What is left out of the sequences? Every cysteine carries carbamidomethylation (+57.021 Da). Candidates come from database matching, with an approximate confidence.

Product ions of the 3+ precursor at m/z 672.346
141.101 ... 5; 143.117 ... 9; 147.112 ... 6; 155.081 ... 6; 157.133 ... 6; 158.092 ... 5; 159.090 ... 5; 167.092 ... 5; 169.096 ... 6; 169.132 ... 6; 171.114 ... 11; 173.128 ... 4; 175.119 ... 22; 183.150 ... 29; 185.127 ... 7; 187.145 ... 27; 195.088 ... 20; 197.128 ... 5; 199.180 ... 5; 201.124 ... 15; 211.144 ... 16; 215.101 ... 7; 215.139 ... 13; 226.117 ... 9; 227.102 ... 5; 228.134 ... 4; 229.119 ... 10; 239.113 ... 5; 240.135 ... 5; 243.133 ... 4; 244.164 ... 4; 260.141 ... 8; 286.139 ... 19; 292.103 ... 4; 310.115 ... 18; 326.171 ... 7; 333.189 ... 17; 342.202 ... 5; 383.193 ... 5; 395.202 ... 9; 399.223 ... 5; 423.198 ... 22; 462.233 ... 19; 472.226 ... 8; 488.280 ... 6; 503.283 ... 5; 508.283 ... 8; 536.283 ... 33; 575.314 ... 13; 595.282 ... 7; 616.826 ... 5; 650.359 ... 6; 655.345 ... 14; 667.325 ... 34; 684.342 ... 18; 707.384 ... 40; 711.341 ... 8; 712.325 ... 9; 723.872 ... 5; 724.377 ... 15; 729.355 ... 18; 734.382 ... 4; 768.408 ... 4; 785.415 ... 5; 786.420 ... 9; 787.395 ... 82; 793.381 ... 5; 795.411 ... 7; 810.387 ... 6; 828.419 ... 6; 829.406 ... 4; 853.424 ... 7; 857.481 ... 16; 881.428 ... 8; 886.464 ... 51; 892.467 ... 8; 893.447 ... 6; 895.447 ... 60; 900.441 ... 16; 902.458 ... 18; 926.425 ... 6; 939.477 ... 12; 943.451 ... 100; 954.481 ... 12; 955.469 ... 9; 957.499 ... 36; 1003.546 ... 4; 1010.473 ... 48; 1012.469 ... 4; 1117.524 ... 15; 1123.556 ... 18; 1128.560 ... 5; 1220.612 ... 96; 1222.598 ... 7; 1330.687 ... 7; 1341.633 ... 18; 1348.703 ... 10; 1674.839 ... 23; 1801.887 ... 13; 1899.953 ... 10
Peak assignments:
158.092 → y1-NH3+
167.092 → a2+
175.119 → y1+
195.088 → b2+
286.139 → int. GDI
292.103 → b3-H2O+
310.115 → b3+
326.171 → int. PLD
342.202 → int. DII
383.193 → int. PLDG
395.202 → a4+
399.223 → int. GDII
423.198 → b4+
503.283 → b9++
536.283 → b5+
650.359 → y6+
667.325 → b6+
707.384 → y7+
795.411 → b7+
892.467 → b8+
895.447 → y9+
902.458 → y17-NH3++
939.477 → y18++
1010.473 → y10+
1123.556 → y11+
1220.612 → y12+
1330.687 → y13-H2O+
1348.703 → y13+
Proposed peptide: HGDIIMKPLDGMGGASIFR
Chance of being right: 99%
PTMs: none | Elemental formula: C88H143N25O25S2 | Intensity explained: 38% | Protein match: Glutathione synthetase (gshB, A0A4Q2EBB3) | Protein positions: 154-172 | Taxon: Enterobacter cloacae | Measured neutral mass: 2014.016 Da | Residues the ladder does not order: G11-M12, G14-F18

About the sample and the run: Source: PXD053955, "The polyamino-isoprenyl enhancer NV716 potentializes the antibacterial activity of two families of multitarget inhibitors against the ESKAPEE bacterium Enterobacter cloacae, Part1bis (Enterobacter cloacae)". This one is from Enterobacter cloacae. Recorded for this sample: strain: ATCC 23355; material: cell lysate; extract: streptavidin enrichment of click-labelled proteins. Cleaved with trypsin. Acquisition was done on Q Exactive Plus. Note that fragments of known charge are reported as if singly charged.